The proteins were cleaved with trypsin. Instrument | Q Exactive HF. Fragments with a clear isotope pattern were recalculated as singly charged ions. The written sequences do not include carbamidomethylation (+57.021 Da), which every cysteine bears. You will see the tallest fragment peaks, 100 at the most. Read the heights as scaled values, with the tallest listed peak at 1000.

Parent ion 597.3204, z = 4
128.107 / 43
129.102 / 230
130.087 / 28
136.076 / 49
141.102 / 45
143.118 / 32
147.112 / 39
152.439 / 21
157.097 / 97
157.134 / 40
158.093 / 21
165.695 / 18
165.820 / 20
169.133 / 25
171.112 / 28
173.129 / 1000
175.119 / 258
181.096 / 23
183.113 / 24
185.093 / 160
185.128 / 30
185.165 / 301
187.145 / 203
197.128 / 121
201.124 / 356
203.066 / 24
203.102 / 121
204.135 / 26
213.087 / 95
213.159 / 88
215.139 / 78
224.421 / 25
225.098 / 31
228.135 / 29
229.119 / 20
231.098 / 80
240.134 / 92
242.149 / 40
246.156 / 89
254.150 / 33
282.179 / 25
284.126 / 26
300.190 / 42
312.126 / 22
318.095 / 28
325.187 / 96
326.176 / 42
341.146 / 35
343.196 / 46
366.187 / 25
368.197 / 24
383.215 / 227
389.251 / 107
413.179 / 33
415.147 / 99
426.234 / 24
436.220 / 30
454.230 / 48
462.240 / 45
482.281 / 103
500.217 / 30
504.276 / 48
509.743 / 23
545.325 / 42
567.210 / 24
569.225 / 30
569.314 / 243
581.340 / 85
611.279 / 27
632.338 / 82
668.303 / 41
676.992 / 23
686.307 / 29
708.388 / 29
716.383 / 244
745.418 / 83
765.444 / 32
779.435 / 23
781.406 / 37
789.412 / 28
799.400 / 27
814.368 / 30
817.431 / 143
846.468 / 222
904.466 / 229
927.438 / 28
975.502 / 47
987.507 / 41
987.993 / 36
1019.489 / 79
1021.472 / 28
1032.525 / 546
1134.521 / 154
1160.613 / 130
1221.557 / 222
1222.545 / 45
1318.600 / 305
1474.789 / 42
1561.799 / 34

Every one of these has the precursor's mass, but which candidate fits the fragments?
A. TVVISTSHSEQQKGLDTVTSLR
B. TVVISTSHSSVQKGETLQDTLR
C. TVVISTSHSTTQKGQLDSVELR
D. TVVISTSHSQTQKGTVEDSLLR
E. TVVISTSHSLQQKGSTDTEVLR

B
b and y ions matched to peaks: 8 for A, 15 for B, 7 for C, 7 for D and 7 for E.

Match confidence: 0.99
Fragment assignments: 158.093 -> y1-NH3+, 173.129 -> a2+, 175.119 -> y1+, 183.113 -> b2-H2O+, 201.124 -> b2+, 282.179 -> b3-H2O+, 300.190 -> b3+, 325.187 -> int. TLQ-H2O, 343.196 -> int. TLQ, 389.251 -> y3+, 413.179 -> int. STSH, 504.276 -> y4+, 632.338 -> y5+, 745.418 -> y6+, 781.406 -> y14++, 846.468 -> y7+, 975.502 -> y8+, 987.507 -> y18++, 1032.525 -> y9+, 1160.613 -> y10+, 1474.789 -> y13+, 1561.799 -> y14+